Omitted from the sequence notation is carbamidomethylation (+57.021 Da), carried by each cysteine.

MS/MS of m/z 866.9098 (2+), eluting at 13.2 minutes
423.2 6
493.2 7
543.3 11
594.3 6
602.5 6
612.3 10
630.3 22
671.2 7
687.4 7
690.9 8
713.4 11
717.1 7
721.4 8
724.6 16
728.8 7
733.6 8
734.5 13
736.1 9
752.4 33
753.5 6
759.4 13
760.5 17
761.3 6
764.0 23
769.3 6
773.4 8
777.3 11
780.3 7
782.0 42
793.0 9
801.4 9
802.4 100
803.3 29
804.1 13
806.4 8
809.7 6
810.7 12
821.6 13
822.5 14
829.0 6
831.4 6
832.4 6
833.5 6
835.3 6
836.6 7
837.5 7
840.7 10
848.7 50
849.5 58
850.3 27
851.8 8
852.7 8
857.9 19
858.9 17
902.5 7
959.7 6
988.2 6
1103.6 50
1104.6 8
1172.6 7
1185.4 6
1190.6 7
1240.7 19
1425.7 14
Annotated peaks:
1103.6 → y12+
782.0 → y16++
630.3 → y6+ or b6+
857.9 → prec-H2O++
1240.7 → y13+
1425.7 → y15+
810.7 → y17++
713.4 → y15++
543.3 → y5+
801.4 → y17-H2O++
1104.6 → y12+ M+1
902.5 → y9+
493.2 → b5+
687.4 → b7+
1190.6 → b13+
1172.6 → b13-H2O+
831.4 → b9+
602.5 → a6+
Top candidate: LGHGQHGSGSGQSPSPSR
Est. probability: 99%
Alternative assignments: n/a
Modifications: none
Chemical formula: C69H109N27O26
Monoisotopic mass: 1731.8037 Da
Precursor mass error: +0.8 ppm
Matched intensity: 29%
Bond coverage: 8 of 17
Protein match: Hornerin (HRNR, Q86YZ3)
Measured neutral mass: 1731.805 Da

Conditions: Material from Homo sapiens was analysed. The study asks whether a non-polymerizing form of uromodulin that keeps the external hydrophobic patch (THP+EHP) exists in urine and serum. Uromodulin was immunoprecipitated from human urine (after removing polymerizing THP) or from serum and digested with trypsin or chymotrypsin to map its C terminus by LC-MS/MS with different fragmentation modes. Enzyme: trypsin. Fragmentation technique: CID. MS2 resolution: low (0.5 m/z tolerance).